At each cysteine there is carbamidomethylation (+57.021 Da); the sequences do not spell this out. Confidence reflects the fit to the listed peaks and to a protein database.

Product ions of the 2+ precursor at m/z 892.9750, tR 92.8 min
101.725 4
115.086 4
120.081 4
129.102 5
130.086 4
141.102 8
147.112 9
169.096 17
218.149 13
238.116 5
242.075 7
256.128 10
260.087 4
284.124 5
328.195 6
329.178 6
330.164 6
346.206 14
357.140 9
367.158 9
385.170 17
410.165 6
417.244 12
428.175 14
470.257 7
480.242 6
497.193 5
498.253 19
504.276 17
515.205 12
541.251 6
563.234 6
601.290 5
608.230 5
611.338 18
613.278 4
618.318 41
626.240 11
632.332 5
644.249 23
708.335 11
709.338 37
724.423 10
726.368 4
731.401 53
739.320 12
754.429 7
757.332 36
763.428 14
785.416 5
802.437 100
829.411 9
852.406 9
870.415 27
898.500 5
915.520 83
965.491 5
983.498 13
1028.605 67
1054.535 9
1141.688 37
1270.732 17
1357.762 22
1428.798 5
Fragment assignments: 147.11 (y(1)), 218.15 (y(2)), 346.21 (y(3)), 417.24 (y(4)), 504.28 (y(5)), 618.32 (y(6)), 731.40 (y(7)), 802.44 (y(8)), 915.52 (y(9)), 1028.61 (y(10)), 1141.69 (y(11)), 1270.73 (y(12)), 1357.76 (y(13)), 1428.80 (y(14)), 763.43 (y(15)++), 260.09 (b(3)), 357.14 (b(4)), 428.18 (b(5)), 515.21 (b(6)), 644.25 (b(7)), 757.33 (b(8)), 870.42 (b(9)), 983.50 (b(10)), 1054.54 (b(11)), 129.10 (y(1)-H2O), 130.09 (y(1)-NH3), 328.20 (y(3)-H2O), 329.18 (y(3)-NH3), 601.29 (y(6)-NH3), 785.42 (y(8)-NH3), 898.50 (y(9)-NH3), 754.43 (y(15)-H2O++), 242.08 (b(3)-H2O), 410.17 (b(5)-H2O), 497.19 (b(6)-H2O), 626.24 (b(7)-H2O), 739.32 (b(8)-H2O), 852.41 (b(9)-H2O), 965.49 (b(10)-H2O), 141.10 (int PA-CO), 169.10 (int PA), 238.12 (int PAS-H2O), 256.13 (int PAS), 284.12 (int DPA), 330.16 (int SEL), 385.17 (int PASE), 498.25 (int PASEL), 611.34 (int PASELL)
Candidate peptides:
* GSDPASELLLALNSAQAK, firm, 99%
Chemical formula: C76H129N21O28
Calculated monoisotopic mass: 1783.9316 Da
Mass error: +2.2 ppm
Neutral mass: 1783.935 Da

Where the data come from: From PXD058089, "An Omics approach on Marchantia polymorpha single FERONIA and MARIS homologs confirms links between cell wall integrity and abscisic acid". organism=Marchantia polymorpha. Sample conditions: run type: fraction series; material: thallus with rhizoids; pooled conditions: Tak-1, Tak-2, Mpfer-1, Mpmri-1; extract: strong cation exchange fractionation; fraction: SCX fraction 6. The proteins underwent trypsin digestion. Mass spectrometer: Q Exactive Plus. Fragmentation method: HCD.